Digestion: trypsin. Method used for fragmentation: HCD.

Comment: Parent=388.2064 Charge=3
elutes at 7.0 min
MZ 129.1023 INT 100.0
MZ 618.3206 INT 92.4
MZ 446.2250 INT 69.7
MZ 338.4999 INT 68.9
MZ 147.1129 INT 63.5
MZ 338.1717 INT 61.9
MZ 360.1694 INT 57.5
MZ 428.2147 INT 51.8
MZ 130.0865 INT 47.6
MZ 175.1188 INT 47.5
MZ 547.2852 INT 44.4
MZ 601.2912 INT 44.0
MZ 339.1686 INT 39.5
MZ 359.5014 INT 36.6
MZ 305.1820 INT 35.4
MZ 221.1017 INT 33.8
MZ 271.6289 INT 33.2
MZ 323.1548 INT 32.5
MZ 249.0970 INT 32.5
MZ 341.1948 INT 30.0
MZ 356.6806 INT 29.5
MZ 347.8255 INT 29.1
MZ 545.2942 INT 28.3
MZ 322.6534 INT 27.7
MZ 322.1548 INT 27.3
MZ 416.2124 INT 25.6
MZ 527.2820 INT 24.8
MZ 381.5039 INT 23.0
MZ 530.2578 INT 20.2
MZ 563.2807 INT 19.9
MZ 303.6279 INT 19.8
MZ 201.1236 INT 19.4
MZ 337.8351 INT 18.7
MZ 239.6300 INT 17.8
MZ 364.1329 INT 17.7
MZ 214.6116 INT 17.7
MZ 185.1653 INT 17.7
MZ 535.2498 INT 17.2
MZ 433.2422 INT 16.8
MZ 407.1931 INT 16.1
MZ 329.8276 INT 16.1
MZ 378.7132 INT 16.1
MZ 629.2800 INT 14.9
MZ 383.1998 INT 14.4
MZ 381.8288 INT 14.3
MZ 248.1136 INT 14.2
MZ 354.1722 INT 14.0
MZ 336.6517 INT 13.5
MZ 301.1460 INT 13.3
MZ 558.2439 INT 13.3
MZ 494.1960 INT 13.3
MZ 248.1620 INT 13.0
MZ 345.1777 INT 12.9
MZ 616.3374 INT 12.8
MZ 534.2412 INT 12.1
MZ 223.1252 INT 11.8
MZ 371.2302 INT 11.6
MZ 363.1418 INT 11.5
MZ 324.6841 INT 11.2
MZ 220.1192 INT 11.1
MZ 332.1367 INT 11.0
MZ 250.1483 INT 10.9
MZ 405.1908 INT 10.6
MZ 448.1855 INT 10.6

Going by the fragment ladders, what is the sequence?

The precursor's neutral mass is 1161.597 Da, given m/z 388.2064 and charge 3+.

From a start of water plus a proton (19.018), the y ions read from the C-terminal end:
y1 147.1129: +128.0951 = K
y2 248.1620: +101.0491 = T
y3 305.1820: +57.0200 = G
y4 433.2422: +128.0602 = Q
y5 547.2852: +114.0430 = N
y6 618.3206: +71.0354 = A
What is left from the last y ion to MH+: 544.28 = residues not identified by this step

Reading the b ions from the N-terminus, with a proton (1.007) as the start:
b(n) 345.1777: +344.1704 = residues not identified by this step
b(n) 446.2250: +101.0473 = T
b(n) 545.2942: +99.0692 = V
b(n) 616.3374: +71.0432 = A

These singly charged ions give only part of the sequence: (344.1704 Da)TVANQGTK.

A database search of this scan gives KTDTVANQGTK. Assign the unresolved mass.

KTD accounts for the 344.1704 gap (calc. 344.170).
Its calculated mass is 1161.599 Da, and the precursor gives 1161.597.

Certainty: confident, 99%
Matched peaks:
y1-H2O 129.1023
y1-NH3 130.0865
y1 147.1129
b4-H2O^2+ 214.6116
y2 248.1620
y3 305.1820
b3 345.1777
b7-H2O^2+ 356.6806
y4-NH3 416.2124
b4-H2O 428.2147
y4 433.2422
b4 446.2250
b5-H2O 527.2820
y5-NH3 530.2578
b5 545.2942
y5 547.2852
y6-NH3 601.2912
b6 616.3374
y6 618.3206